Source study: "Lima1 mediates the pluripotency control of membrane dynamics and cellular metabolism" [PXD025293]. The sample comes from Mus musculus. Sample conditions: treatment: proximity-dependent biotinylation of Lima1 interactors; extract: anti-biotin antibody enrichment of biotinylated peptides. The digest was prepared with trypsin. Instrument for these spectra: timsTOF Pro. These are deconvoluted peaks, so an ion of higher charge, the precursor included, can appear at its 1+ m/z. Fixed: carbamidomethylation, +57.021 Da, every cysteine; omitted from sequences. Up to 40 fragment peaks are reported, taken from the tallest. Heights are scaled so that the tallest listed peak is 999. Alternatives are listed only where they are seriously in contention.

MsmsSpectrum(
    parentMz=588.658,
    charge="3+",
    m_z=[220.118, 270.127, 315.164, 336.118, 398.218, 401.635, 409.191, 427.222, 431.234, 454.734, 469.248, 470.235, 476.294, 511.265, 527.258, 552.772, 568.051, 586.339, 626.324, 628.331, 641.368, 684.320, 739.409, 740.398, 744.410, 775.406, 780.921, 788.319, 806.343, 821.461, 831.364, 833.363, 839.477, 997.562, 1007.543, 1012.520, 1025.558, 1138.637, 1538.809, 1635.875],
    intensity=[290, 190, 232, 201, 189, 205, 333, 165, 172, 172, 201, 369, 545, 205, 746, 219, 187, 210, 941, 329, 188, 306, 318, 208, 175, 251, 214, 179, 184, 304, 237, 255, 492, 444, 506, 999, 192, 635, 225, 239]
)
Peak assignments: 315.164 [y_3-H2O], 454.734 [y_8-NH3++], 470.235 [y_4], 476.294 [b_4], 511.265 [int(PLHY)], 527.258 [y_5], 626.324 [y_6], 739.409 [y_7], 780.921 [b_13++], 821.461 [b_7-H2O], 839.477 [b_7], 997.562 [a_8], 1007.543 [b_8-H2O], 1012.520 [y_9], 1025.558 [b_8], 1138.637 [b_9], 1538.809 [y_13], 1635.875 [y_14]
Putative peptide: KPLHYISWLVGHEGK
Reliability: 0.99
Chemical formula: C84H126N22O20
Share of listed intensity explained: 61%
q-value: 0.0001
Peptide ends: one end was not made by the enzyme
Residues the ladder does not order: L3-H4, Y5-I6, H12-E13, G14-K15